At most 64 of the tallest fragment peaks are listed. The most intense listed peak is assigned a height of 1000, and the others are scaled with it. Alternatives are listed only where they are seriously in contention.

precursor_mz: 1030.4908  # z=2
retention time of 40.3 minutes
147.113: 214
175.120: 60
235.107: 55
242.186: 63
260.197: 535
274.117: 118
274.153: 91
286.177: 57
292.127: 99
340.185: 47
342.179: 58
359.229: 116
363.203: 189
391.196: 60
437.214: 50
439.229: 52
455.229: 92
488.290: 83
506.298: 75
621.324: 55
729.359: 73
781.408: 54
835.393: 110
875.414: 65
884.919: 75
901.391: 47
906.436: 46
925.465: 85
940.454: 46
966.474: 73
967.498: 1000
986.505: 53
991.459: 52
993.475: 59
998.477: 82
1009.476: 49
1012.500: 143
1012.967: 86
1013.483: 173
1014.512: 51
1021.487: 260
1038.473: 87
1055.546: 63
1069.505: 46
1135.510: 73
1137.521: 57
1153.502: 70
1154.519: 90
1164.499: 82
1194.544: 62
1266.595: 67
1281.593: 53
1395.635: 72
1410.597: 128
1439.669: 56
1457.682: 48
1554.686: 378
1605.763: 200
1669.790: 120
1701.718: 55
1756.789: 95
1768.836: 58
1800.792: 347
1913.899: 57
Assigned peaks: nothing assigned
Putative IDs: none found
Neutral mass: 2058.967 Da

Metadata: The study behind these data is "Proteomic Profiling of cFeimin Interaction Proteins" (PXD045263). Sampled organism(s): Homo sapiens. Experimental condition: strain: HSkMC; material: skeletal muscle cells; genotype: overexpression of Flag-tagged cFeimin; treatment: adenoviral infection; bait Flag-cFeimin; time: 48 h differentiation; extract: anti-Flag (DYKDDDK) agarose pull-down; fraction: gel region 75-150 kDa. The peptides come from proteins digested with trypsin. The fragmentation method was HCD, and the measurements were made on Orbitrap Fusion.